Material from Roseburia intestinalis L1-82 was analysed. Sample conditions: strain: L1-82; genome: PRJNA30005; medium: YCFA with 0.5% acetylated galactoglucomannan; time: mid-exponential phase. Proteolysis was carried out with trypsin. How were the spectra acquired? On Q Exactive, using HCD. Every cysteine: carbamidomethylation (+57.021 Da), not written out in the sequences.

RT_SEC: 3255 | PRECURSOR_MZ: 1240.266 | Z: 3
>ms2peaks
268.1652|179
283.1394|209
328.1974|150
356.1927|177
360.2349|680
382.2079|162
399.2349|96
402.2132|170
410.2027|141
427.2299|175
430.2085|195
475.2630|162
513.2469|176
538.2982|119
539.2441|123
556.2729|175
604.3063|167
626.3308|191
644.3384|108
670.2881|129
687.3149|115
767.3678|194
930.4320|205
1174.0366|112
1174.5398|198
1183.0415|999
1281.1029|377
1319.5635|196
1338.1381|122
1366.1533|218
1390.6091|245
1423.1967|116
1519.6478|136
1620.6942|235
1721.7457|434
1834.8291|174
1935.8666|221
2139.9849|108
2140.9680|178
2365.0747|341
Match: GANLAEMTSIGLPVPQGFTITTEACTQYYEDGRK
Posterior probability: 99%
PTMs: only the fixed ones; Elemental formula: C161H252N42O55S2; Matched intensity: 89%; Bond coverage: 19 of 33; Order not fixed by the main ion series: G1-L4, T8-I10, G11-L12, P13-V14, P15-F18, C25-Q27, G32-K34
Fragment matches: 268.1652 (int(GLP)), 283.1394 (int(PQG)), 328.1974 (a4), 356.1927 (b4), 360.2349 (y3), 382.2079 (int(VPQG)), 399.2349 (a5), 410.2027 (b5-NH3), 427.2299 (b5), 430.2085 (int(PQGF)), 475.2630 (y4), 539.2441 (b6-NH3), 556.2729 (b6), 604.3063 (y5), 626.3308 (int(PVPQGF)), 644.3384 (int(PQGFTI)), 670.2881 (b7-NH3), 687.3149 (b7), 767.3678 (y6), 930.4320 (y7), 1174.0366 (y20-H2O++), 1174.5398 (y20-H2O++ isotope), 1183.0415 (y20++), 1281.1029 (y22++), 1319.5635 (y10), 1366.1533 (y24++), 1390.6091 (y11), 1519.6478 (y12), 1620.6942 (y13), 1721.7457 (y14), 1834.8291 (y15), 1935.8666 (y16), 2365.0747 (y20)